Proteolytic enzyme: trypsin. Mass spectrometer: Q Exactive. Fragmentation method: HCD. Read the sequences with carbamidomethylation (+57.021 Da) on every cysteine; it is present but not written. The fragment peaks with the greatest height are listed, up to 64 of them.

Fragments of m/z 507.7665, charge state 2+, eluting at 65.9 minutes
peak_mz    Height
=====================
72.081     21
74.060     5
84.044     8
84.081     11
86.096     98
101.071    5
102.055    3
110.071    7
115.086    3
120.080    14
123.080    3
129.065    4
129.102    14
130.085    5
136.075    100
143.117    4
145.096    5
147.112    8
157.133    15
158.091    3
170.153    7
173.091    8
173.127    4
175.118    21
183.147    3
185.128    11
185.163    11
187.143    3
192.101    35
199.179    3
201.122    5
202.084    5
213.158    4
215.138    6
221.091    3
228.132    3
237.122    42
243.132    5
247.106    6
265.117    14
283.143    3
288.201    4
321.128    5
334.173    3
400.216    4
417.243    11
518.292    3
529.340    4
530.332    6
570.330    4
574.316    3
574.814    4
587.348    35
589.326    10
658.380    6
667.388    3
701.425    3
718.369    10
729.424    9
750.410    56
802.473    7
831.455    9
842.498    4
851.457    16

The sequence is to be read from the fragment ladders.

Since the precursor at m/z 507.7665 has charge 2+, its neutral mass is 1013.518 Da.

y ladder, starting at 19.018 for water plus a proton, read from the C-terminus:
y1 175.118: +156.100 = R
y3 417.243: +242.125 = perhaps E + L/I, or K + N (order unknown)
y4 530.332: +113.089 = L/I
y5 587.348: +57.016 = G
y6 750.410: +163.062 = Y
y7 851.457: +101.047 = T
Mass difference, last y ion to MH+: 163.07 = Y

These singly charged ions give only part of the sequence: YTYGL[242.125 Da]R. L = Leu or Ile.

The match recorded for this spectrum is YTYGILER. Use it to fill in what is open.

- LE: calculated 242.127, observed 242.125
The peptide's calculated mass is 1013.518 Da.

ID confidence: secure
Matched peaks:
y1 175.118
y3 417.243
y4 530.332
y5 587.348
y6 750.410
y7 851.457
b2 265.117
y1-NH3 158.091
y3-NH3 400.216
b2-H2O 247.106
a2 237.122
int LE-CO 215.138
int YG 221.091
int LE 243.132
int YGI 334.173
imm T 74.060
imm E-H2O 84.044
imm L/I 86.096
imm E 102.055
imm Y 136.075